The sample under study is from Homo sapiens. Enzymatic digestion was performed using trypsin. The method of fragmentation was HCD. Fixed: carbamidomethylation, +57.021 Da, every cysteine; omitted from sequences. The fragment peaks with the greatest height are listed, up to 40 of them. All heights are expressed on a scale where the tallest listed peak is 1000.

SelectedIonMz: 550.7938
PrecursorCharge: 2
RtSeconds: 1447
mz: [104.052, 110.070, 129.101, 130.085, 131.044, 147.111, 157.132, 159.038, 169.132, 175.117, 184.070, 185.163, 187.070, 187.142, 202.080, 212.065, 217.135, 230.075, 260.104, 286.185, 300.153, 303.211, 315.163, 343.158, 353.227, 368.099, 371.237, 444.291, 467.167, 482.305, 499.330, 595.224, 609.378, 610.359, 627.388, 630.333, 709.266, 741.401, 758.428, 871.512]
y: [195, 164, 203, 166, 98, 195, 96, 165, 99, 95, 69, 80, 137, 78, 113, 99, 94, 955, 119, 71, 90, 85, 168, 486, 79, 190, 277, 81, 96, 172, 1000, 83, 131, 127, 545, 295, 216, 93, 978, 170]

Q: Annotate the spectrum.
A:
- y1, 147.111
- y2, 303.211
- y4, 499.330
- y5, 627.388
- y6, 758.428
- y7, 871.512
- b1, 159.038
- b2, 230.075
- b3, 343.158
- y1-H2O, 129.101
- y1-NH3, 130.085
- y2-NH3, 286.185
- y4-NH3, 482.305
- y5-NH3, 610.359
- y6-NH3, 741.401
- b2-H2O, 212.065
- a1, 131.044
- a2, 202.080
- a3, 315.163
- int(MQ), 260.104
- int(PVR), 353.227
- M immonium, 104.052

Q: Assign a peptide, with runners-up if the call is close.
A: [+43.0058]-DALMQPVRK, probability 99%

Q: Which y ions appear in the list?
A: y1, y2, y4, y5, y6 and y7.

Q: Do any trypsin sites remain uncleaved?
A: 1; cleavage was missed after R8.